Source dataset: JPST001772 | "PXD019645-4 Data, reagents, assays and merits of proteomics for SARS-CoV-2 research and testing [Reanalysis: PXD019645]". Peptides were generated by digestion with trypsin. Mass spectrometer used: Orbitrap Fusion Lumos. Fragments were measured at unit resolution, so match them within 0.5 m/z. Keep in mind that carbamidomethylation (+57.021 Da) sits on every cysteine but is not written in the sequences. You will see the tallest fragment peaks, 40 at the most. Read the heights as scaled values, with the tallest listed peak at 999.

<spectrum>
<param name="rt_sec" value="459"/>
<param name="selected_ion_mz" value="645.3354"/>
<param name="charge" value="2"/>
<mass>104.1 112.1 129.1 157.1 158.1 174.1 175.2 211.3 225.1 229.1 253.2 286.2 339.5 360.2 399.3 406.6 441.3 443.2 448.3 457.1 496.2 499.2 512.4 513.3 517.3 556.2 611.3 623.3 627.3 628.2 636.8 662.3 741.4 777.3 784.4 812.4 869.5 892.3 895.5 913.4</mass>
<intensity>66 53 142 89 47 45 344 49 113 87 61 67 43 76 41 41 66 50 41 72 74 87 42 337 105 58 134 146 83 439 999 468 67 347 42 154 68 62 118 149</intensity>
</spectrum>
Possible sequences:
1. RLQDDLATMAR - almost certain
Theoretical neutral mass: 1288.6558 Da
Intensity explained: 59%
Cleavages seen: 7 of 10
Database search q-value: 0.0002
Order not fixed by the main ion series: R1-Q3, M9-A10
Fragment assignments:
104.1: immonium M
129.1: a(1)+
157.1: y(1)-H2O+
175.2: y(1)+
229.1: y(2)-NH3+
253.2: b(2)-NH3+
360.2: y(3)-NH3+
406.6: b(7)++
496.2: b(4)-NH3+
513.3: b(4)+
611.3: b(5)-NH3+
628.2: b(5)+
662.3: y(6)+
741.4: b(6)+
777.3: y(7)+
784.4: a(7)+
812.4: b(7)+
892.3: y(8)+
895.5: b(8)-H2O+
913.4: b(8)+